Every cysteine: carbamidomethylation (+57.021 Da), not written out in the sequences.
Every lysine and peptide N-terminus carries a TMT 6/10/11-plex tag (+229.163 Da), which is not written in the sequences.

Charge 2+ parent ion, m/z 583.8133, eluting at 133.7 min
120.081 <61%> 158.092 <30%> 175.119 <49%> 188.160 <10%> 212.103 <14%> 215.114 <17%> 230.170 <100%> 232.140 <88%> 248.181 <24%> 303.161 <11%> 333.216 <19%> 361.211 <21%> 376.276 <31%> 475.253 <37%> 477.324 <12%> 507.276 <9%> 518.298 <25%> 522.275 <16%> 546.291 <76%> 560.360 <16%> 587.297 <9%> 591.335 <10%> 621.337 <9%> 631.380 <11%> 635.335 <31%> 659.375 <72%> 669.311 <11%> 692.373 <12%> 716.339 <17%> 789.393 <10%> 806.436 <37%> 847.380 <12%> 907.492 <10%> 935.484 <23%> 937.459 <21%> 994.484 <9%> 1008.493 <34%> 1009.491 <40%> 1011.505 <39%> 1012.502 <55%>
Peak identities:
230.170  whole tag
232.140  y2
546.291  b3
659.375  b4
120.081  immonium F
175.119  y1
475.253  b2
806.436  b5
158.092  y1-17
518.298  a3
935.484  b6
361.211  b1
333.216  a1
215.114  y2-17
692.373  y6
631.380  a4
907.492  a6
789.393  y7-17
621.337  y5
Top candidate: MNALFEGR (secure, 99%)
Modified residues: only the fixed ones
Formula: C48[13C]4H84N13[15N]O14S
Precursor error: +0.3 ppm
Matched intensity: 62%
Cleavages seen: 7 of 7
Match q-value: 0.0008
Protein: Pinin (PNN, Q9H307)
Organism: Homo sapiens
Precursor neutral mass: 1165.612 Da

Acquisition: Sample species: Homo sapiens. Sample details: material: lung tissue; clinical group: never-smoker lung adenocarcinoma without EGFR or ALK alteration; extract: tryptic peptides, high-pH reversed-phase fraction, global proteome; fraction: 10. Digest: trypsin. Note that the data were acquired on Q Exactive with HCD fragmentation.